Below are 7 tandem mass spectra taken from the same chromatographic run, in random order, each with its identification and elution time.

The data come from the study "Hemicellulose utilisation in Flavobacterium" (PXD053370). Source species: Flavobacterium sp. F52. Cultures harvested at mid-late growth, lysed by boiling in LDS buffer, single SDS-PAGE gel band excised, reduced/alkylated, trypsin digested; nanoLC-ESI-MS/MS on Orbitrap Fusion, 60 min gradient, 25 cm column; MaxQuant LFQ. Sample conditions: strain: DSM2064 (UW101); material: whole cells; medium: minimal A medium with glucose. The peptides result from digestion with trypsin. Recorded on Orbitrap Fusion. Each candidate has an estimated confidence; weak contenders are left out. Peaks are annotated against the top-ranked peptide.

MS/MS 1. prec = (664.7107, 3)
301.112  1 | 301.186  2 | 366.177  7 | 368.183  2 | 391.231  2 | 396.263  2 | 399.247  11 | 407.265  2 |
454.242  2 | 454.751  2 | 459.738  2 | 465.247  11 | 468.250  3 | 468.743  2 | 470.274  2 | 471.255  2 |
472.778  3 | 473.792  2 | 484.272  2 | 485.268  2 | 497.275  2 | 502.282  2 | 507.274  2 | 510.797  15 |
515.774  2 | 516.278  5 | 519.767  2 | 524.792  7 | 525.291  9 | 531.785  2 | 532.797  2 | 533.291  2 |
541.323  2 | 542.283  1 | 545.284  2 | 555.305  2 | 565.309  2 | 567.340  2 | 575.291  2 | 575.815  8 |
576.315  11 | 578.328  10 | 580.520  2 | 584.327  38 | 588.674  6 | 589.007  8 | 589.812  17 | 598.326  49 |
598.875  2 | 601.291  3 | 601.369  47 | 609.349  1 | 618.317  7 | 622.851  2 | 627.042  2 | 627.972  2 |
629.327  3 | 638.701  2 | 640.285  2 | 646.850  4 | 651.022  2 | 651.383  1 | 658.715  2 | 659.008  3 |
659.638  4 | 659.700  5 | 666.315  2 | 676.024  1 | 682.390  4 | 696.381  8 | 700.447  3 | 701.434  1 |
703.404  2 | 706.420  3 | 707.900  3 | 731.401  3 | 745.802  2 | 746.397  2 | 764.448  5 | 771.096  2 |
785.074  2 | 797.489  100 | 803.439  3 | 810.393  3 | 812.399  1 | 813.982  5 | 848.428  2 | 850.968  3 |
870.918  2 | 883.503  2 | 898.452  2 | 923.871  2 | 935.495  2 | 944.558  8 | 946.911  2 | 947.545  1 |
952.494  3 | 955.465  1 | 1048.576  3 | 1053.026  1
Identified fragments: 407.265 [y3 +LFK]; 601.369 [y5 +PP]; 301.186 [y5 2+]; 797.489 [y7 +PV]; 399.247 [y7 2+]; 944.558 [y8 +F]; 472.778 [y8 2+]; 707.900 [y12 2+]; 764.448 [y13 2+ +I]; 813.982 [y14 2+ +V]; 588.674 [y15 3+ +H]; 366.177 [b3 +DLH]; 465.247 [b4 +V]; 578.328 [b5 +I]; 706.420 [b6 +K]; 935.495 [b8 +DN]; 468.250 [b8 2+]; 1048.576 [b9 +L]; 524.792 [b9 2+]; 598.326 [b10 2+ +F]; 646.850 [b11 2+ +P]; 696.381 [b12 2+ +V]; 803.439 [b7-H2O]; 459.738 [b8-NH3 2+]; 516.278 [b9-NH3 2+]; 589.812 [b10-NH3 2+]; 658.715 [precursor-H2O 3+]; 391.231 [int PVPP]; 471.255 [int IKDN]; 651.383 [int PVPPLF]; 525.291 [b9 2+ isotope]; 589.007 [y15 3+ isotope]
Proposed peptide: DLHVIKDNLFPVPPLFK [almost certain, 99%]
Eluted at 42.3 min

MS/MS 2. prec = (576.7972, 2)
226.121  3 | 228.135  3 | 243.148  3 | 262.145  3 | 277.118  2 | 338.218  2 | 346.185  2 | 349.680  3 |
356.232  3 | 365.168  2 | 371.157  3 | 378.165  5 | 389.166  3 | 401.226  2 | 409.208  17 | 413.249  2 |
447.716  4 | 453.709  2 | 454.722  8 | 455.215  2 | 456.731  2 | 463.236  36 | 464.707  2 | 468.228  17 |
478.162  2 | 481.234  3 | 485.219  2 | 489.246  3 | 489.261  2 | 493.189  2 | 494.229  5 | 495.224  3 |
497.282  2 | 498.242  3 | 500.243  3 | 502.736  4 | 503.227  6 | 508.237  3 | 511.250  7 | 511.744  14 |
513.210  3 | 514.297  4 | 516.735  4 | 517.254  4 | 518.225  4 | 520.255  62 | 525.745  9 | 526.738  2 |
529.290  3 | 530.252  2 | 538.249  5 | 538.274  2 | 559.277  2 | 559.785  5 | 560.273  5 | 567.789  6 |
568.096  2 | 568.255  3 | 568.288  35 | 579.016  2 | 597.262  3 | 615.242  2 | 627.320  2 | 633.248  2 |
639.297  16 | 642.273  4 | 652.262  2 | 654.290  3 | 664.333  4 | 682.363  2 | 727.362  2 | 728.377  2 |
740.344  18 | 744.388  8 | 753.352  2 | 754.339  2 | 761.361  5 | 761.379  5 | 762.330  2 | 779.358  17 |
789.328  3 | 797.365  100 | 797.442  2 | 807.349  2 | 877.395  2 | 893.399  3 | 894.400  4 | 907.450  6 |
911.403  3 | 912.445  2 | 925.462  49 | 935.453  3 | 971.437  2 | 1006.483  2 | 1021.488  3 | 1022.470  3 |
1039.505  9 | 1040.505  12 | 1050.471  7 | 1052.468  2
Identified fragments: 409.208 [y3 +FDK]; 538.249 [y4 +E]; 639.297 [y5 +T]; 740.344 [y6 +T]; 797.365 [y7 +G]; 925.462 [y8 +K]; 463.236 [y8 2+]; 1039.505 [y9 +N]; 520.255 [y9 2+]; 228.135 [b2 +IN]; 356.232 [b3 +K]; 413.249 [b4 +G]; 514.297 [b5 +T]; 744.388 [b7 +TE]; 1006.483 [b9 +FD]; 779.358 [y7-H2O]; 907.450 [y8-H2O]; 454.722 [y8-NH3 2+]; 1021.488 [y9-H2O]; 1022.470 [y9-NH3]; 511.250 [y9-H2O 2+]; 511.744 [y9-NH3 2+]; 338.218 [b3-H2O]; 727.362 [b7-NH3]; 567.789 [precursor-H2O 2+]; 568.288 [precursor-NH3 2+]; 277.118 [int EF]; 378.165 [int TEF]; 389.166 [int GTTE]; 493.189 [int TEFD]; 1040.505 [y9 isotope]
Proposed peptide: INKGTTEFDK [almost certain, 99%]
Eluted at 12.1 min

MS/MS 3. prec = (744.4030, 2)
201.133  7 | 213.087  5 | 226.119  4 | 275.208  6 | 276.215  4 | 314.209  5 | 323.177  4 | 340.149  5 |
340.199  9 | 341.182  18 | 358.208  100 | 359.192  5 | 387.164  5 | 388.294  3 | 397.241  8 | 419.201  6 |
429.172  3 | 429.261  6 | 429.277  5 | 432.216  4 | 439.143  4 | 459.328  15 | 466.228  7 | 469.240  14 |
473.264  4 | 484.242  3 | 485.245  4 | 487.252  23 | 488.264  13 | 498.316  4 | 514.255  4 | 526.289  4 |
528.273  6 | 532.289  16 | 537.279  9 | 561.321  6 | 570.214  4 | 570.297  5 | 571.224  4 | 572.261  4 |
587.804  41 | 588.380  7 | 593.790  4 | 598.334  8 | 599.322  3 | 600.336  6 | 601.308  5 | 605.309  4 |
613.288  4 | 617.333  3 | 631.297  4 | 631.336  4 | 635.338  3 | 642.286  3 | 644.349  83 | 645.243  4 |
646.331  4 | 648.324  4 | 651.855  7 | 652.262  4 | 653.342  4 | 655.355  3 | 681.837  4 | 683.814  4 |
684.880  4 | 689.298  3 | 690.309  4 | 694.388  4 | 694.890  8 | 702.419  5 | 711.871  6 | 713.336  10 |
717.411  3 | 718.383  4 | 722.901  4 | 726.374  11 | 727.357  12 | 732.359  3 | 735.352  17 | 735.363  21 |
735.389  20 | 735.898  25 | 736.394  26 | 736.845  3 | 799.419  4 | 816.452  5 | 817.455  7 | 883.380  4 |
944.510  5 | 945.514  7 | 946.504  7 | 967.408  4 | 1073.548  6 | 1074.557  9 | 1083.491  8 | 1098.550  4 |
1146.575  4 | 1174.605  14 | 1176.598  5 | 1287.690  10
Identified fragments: 275.208 [y2 +KK]; 388.294 [y3 +I]; 459.328 [y4 +A]; 588.380 [y5 +E]; 702.419 [y6 +N]; 816.452 [y7 +N]; 944.510 [y8 +Q]; 1073.548 [y9 +E]; 537.279 [y9 2+]; 1174.605 [y10 +T]; 587.804 [y10 2+]; 1287.690 [y11 +I]; 644.349 [y11 2+]; 314.209 [b3 +TVI]; 799.419 [y7-NH3]; 528.273 [y9-H2O 2+]; 635.338 [y11-H2O 2+]; 684.880 [y12-H2O 2+]; 397.241 [b4-H2O]; 526.289 [b5-H2O]; 1083.491 [b10-NH3]; 735.389 [precursor-H2O 2+]; 735.898 [precursor-NH3 2+]; 429.172 [int NNEA]; 736.394 [precursor-NH3 2+ isotope]
Proposed peptide: TVITEQNNEAIKK [almost certain, 99%]
Eluted at 13.9 min

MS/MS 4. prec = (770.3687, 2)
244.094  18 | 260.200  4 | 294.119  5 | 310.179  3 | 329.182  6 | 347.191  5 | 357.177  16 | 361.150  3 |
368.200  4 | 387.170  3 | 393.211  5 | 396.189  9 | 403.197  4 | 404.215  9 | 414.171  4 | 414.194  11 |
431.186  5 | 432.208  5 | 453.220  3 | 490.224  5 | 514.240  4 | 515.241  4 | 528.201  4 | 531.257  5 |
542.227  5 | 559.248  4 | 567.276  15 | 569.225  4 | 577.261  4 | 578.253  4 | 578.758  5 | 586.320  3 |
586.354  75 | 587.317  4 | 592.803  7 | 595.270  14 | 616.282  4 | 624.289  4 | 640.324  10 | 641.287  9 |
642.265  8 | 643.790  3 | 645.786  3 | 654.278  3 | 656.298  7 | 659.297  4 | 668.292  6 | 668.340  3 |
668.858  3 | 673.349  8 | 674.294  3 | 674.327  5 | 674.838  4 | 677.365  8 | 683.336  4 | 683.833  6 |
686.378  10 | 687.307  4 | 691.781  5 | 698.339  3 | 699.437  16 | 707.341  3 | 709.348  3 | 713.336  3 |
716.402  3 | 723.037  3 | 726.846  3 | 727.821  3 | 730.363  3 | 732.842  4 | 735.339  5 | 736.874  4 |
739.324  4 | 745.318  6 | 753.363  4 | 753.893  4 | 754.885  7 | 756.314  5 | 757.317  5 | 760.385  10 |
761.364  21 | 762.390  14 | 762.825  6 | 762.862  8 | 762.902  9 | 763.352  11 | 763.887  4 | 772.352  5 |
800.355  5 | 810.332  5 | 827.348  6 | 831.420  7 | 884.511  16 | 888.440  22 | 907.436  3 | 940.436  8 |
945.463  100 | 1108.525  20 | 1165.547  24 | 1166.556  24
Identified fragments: 260.200 [y2 +LK]; 586.320 [y4 +YY]; 673.349 [y5 +S]; 760.385 [y6 +S]; 831.420 [y7 +A]; 888.440 [y8 +G]; 945.463 [y9 +G]; 1108.525 [y10 +Y]; 1165.547 [y11 +G]; 683.336 [y13 2+ +SL]; 726.846 [y14 2+ +S]; 432.208 [b5]; 595.270 [b6 +Y]; 674.327 [y13-H2O 2+]; 244.094 [b3-H2O]; 357.177 [b4-H2O]; 414.194 [b5-H2O]; 577.261 [b6-H2O]; 404.215 [a5]; 567.276 [a6]; 761.364 [precursor-H2O 2+]; 683.833 [y13 2+ isotope]; 1166.556 [y11 isotope]
Proposed peptide: SSSLGYGGASSYYLK [almost certain, 99%]
Eluted at 28.2 min

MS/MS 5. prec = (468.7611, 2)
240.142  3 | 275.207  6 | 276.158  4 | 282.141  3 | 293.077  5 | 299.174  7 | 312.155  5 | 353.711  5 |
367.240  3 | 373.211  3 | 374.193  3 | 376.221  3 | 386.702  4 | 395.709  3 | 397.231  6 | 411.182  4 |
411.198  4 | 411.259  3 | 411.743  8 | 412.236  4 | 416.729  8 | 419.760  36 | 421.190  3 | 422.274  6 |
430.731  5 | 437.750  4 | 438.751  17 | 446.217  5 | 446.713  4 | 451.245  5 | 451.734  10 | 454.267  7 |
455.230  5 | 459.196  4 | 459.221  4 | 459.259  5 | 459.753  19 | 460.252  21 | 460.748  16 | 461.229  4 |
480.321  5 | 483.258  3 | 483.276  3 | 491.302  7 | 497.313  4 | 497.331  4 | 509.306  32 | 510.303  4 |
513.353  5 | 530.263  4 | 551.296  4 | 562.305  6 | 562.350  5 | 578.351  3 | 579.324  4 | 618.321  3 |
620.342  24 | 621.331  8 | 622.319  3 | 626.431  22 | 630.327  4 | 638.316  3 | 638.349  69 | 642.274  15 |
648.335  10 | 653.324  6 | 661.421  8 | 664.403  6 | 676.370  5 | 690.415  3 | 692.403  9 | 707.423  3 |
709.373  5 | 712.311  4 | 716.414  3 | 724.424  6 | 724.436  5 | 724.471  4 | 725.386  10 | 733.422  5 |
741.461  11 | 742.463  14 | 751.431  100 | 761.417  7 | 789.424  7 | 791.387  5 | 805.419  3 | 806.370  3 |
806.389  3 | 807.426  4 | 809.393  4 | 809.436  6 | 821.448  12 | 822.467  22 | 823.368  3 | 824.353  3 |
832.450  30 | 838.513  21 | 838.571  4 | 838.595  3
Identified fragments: 275.207 [y2 +KK]; 422.274 [y3 +F]; 509.306 [y4 +S]; 638.349 [y5 +E]; 751.431 [y6 +L]; 376.221 [y6 2+]; 822.467 [y7 +A]; 411.743 [y7 2+]; 299.174 [b3 +NAL]; 395.709 [b7 2+]; 491.302 [y4-H2O]; 620.342 [y5-H2O]; 621.331 [y5-NH3]; 733.422 [y6-H2O]; 282.141 [b3-NH3]; 411.182 [b4-NH3]; 386.702 [b7-H2O 2+]; 459.753 [precursor-H2O 2+]; 460.252 [precursor-NH3 2+]
Proposed peptide: NALESFKK [almost certain, 99%]
Eluted at 15.1 min

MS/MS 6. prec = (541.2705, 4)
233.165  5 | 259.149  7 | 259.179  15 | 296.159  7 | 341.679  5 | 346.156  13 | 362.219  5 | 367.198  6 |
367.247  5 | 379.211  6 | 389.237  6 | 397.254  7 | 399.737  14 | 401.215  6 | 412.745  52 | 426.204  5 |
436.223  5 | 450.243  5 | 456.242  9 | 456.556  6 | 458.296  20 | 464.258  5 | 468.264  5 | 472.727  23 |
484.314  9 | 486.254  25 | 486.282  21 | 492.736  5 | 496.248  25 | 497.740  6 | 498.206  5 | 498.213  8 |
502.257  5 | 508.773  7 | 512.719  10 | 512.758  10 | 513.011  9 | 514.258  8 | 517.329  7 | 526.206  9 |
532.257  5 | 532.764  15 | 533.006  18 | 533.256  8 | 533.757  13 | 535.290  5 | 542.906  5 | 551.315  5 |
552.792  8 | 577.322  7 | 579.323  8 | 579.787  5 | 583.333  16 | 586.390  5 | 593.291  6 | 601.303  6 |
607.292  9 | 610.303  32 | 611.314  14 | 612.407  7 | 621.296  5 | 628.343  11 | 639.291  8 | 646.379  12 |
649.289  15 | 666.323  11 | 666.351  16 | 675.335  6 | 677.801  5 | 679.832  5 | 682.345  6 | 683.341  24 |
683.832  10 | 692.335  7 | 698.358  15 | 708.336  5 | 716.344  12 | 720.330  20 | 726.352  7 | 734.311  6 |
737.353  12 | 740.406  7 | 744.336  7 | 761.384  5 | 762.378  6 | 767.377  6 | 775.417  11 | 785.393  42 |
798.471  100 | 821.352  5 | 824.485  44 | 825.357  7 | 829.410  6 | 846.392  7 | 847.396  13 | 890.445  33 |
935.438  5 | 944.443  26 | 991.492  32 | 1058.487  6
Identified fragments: 389.237 [y3 +IEK]; 517.329 [y4 +K]; 646.379 [y5 +E]; 775.417 [y6 +E]; 890.445 [y7 +D]; 991.492 [y8 +T]; 496.248 [y8 2+]; 552.792 [y9 2+ +I]; 610.303 [y10 2+ +D]; 683.832 [y11 2+ +F]; 683.341 [y17 3+]; 512.758 [y17 4+]; 1058.487 [b9]; 379.211 [y6-H2O 2+]; 601.303 [y10-H2O 2+]; 464.258 [b4-NH3]; 708.336 [b6-NH3]; 935.438 [b16-NH3 2+]; 367.247 [int PLR]; 514.258 [int LRED]; 611.314 [int PLRED]; 682.345 [int PLREDA]; 513.011 [y17 4+ isotope]
Proposed peptide: NPLREDAFDITDEEKIEK [almost certain, 99%]
Eluted at 28.7 min

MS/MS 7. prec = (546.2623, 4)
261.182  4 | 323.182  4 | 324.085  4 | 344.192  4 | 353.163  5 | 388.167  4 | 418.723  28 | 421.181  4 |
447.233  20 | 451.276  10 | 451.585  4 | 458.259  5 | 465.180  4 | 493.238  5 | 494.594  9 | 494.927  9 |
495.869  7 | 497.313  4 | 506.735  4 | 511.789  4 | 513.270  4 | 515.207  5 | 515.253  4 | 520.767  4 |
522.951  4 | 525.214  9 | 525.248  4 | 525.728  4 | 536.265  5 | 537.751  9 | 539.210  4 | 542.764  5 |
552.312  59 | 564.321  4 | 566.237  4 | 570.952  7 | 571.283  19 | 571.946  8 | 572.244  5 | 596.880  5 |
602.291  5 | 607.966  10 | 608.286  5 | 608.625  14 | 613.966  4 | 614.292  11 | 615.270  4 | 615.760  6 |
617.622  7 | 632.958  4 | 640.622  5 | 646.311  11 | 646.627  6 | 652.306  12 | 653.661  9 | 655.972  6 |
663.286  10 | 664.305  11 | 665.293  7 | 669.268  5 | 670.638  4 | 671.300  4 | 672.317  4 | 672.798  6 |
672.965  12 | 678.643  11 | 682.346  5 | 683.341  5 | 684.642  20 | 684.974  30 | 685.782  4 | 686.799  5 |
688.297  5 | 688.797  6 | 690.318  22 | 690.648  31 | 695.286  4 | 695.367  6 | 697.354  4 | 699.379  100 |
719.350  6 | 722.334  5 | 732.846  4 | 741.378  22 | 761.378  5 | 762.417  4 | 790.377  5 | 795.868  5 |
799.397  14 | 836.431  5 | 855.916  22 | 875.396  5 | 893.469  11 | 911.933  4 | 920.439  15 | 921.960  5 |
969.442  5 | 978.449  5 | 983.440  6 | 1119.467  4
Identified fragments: 552.312 [y4]; 699.379 [y5 +F]; 836.431 [y6 +H]; 418.723 [y6 2+]; 893.469 [y7 +G]; 447.233 [y7 2+]; 741.378 [y12 2+]; 494.594 [y12 3+]; 855.916 [y14 2+ +ND]; 570.952 [y14 3+]; 920.439 [y15 2+ +E]; 613.966 [y15 3+]; 652.306 [y16 3+ +D]; 690.318 [y17 3+ +N]; 682.346 [y5-NH3]; 790.377 [y13-NH3 2+]; 911.933 [y15-NH3 2+]; 969.442 [y16-NH3 2+]; 665.293 [b12-NH3 2+]; 494.927 [y12 3+ isotope]; 690.648 [y17 3+ isotope]
Proposed peptide: LNDENDGREFVGHFTLYR [almost certain, 99%]
Eluted at 32.5 min